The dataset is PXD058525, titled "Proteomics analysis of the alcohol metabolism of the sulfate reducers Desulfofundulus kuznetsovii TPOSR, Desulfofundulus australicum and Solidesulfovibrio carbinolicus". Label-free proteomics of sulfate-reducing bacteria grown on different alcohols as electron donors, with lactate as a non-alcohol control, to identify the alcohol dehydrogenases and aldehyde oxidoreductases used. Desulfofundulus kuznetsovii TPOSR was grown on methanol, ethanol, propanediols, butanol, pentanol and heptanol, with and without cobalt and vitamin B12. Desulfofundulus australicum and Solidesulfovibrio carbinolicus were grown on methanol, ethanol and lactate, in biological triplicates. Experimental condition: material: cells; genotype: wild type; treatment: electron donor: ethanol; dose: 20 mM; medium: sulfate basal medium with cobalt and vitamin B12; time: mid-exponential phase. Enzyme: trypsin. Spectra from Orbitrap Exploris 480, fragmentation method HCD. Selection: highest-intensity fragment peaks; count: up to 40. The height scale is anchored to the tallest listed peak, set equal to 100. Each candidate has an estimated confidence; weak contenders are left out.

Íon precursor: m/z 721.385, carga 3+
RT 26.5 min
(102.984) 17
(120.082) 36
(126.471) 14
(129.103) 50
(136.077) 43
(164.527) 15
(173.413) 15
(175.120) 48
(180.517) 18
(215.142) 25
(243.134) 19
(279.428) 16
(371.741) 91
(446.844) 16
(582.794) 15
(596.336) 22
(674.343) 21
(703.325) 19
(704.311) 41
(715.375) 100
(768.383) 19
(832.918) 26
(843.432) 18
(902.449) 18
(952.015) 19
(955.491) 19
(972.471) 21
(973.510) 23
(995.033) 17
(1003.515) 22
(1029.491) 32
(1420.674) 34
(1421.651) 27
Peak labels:
- y1, 175.12
- y7++, 371.74
- y14++, 768.38
- y15++, 832.92
- b2, 243.13
- b7, 843.43
- b8, 972.47
- b9, 1029.49
- b12, 1420.67
- y16-NH3++, 902.45
- a2, 215.14
- p-H2O+++, 715.38
- Y immonium, 136.08
Leading candidate: EIVRESEEGLYDAAVLGRR
Probability: 0.90
Modifications: none | Intensity explained: 53% | Backbone bonds with an ion: 8 of 18 | Observed mass: 2161.133 Da